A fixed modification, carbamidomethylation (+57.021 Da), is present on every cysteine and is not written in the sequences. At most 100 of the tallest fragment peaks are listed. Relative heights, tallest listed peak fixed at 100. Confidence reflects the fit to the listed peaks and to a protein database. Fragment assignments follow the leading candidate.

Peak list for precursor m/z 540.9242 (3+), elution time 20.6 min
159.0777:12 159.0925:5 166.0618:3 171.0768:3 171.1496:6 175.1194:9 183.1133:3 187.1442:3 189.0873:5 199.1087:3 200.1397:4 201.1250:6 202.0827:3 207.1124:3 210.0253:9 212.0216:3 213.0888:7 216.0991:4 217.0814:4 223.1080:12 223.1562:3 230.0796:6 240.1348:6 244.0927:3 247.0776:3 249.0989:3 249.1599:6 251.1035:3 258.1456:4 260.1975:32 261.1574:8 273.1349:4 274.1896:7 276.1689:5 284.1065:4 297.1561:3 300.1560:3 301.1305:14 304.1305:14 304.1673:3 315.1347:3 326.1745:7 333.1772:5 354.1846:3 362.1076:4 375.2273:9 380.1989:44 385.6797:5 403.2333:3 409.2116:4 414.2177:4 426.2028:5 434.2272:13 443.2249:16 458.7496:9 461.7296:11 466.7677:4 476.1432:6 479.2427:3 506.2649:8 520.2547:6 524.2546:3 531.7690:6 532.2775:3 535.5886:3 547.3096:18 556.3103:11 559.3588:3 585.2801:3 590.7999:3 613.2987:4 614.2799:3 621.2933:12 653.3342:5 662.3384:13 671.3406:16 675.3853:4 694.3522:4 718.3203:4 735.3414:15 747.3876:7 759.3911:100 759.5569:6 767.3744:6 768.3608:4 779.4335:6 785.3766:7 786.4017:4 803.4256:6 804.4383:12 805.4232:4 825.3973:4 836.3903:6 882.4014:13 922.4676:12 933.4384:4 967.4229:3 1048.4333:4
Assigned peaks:
260.1975 → y2
375.2273 → y3
506.2649 → y4
621.2933 → y5
735.3414 → y6
836.3903 → y7
443.2249 → b4
556.3103 → b5
671.3406 → b6
785.3766 → b7
718.3203 → y6-NH3
1048.4333 → y9-NH3
240.1348 → b2-NH3
426.2028 → b4-NH3
653.3342 → b6-H2O
767.3744 → b7-H2O
768.3608 → b7-NH3
300.1560 → DAL internal
476.1432 → NDMD internal
Possible identities:
1. KQDALDNTNDMDLK, confident
Theoretical neutral mass: 1619.7461 Da
Error: +2.9 ppm
Matched intensity: 23%
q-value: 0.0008
Observed mass: 1619.751 Da
Order not fixed by the main ion series: K1-A4, L13-K14
Likely interfering peptide: ASYPDITGEK (2+), giving b2 159.0777, y3 333.1772, y4 434.2272, y5 547.3096, y6 662.3384, y7 759.3911

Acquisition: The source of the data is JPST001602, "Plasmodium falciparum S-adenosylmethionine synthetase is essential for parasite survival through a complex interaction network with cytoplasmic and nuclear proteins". Sample details: organism: Plasmodium falciparum; strain: NF54; extract: streptavidin pull-down of biotinylated proteins; method: nanoLC-MS/MS Orbitrap Exploris 480 DDA positive mode. The protein sample was treated with trypsin for digestion. Fragmentation by HCD.